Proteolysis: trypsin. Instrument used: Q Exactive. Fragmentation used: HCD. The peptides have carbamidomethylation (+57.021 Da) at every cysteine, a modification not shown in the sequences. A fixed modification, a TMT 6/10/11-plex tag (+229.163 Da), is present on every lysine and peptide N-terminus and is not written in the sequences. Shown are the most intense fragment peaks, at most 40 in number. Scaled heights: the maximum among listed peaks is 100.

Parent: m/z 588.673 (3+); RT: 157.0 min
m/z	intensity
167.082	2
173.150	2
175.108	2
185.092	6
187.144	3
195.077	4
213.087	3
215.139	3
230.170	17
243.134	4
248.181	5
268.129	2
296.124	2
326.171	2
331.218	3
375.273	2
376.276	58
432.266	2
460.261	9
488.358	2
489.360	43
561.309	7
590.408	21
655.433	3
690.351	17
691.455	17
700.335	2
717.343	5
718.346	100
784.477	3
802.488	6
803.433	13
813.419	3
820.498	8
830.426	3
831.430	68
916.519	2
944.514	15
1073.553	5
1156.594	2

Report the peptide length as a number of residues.
11 residues long.

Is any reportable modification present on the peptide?
Modifications to report: none.

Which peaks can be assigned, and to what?
376.276 = y1+ +K, 489.360 = y2+ +L, 590.408 = y3+ +T, 691.455 = y4+ +T, 820.498 = y5+ +E, 331.218 = b1+ +T, 460.261 = b2+ +E, 718.346 = b4+ +EE, 831.430 = b5+ +L, 944.514 = b6+ +L, 1073.553 = b7+ +E, 802.488 = y5-H2O+, 700.335 = b4-H2O+, 813.419 = b5-H2O+, 1156.594 = b8-H2O+, 432.266 = a2+, 561.309 = a3+, 690.351 = a4+, 803.433 = a5+, 916.519 = a6+, 187.144 = TL-CO internal, 215.139 = TL internal, 243.134 = EL internal, 230.170 = tag ion

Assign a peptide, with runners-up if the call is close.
{"TEEELLETTLK": "almost certain"}

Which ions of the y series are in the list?
y1, y2, y3, y4 and y5.